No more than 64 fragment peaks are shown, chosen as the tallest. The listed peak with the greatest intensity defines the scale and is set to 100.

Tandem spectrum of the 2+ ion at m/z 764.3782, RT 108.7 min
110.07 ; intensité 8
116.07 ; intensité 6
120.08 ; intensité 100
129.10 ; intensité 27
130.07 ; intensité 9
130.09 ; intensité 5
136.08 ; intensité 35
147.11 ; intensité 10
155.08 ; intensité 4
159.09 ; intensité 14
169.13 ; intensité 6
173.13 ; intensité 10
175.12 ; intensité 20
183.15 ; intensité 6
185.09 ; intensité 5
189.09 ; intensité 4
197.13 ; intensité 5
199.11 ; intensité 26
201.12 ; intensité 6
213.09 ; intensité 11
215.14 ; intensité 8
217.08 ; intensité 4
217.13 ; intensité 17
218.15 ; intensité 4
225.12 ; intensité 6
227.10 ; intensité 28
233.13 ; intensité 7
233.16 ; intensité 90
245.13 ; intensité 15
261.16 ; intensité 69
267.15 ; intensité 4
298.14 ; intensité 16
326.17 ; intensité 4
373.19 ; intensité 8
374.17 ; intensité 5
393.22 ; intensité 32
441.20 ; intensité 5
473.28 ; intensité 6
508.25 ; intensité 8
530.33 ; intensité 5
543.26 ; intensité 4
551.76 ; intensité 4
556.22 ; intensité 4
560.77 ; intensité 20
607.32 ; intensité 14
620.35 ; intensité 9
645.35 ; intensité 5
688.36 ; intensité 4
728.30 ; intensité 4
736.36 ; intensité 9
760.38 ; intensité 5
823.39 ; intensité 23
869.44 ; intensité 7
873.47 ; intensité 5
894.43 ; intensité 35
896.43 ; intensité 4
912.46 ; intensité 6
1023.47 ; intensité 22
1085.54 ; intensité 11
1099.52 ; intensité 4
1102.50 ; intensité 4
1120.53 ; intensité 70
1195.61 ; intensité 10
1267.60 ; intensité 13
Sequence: IFFPEASEVDFAR
Confidence: 99%
Other contenders: none
Modifications: none
Chemical formula: C72H102N16O21
Share of listed intensity explained: 68%
Bonds covered: 10 of 12
Precursor neutral mass: 1526.742 Da
Order taken from the database: I1-F2, F11-A12
Interpreted peaks:
m/z 120.08: imm. F
m/z 175.12: y1+
m/z 189.09: int(SE-CO)
m/z 199.11: int(PE-CO)
m/z 217.08: int(SE)
m/z 217.13: int(FP-CO)
m/z 227.10: int(PE)
m/z 233.16: a2+
m/z 245.13: int(FP)
m/z 261.16: b2+
m/z 298.14: int(PEA)
m/z 374.17: int(FPE)
m/z 393.22: y3+
m/z 508.25: y4+
m/z 551.76: y10-H2O++
m/z 560.77: y10++
m/z 607.32: y5+
m/z 736.36: y6+
m/z 823.39: y7+
m/z 894.43: y8+
m/z 1023.47: y9+
m/z 1120.53: y10+
m/z 1267.60: y11+

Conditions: The sample was obtained from Glycine max. Recorded for this sample: material: leaf; setting: growth chamber, vermiculite; time: 28 days after planting. Enzymatic digestion was performed using trypsin. MS instrument: Q Exactive HF.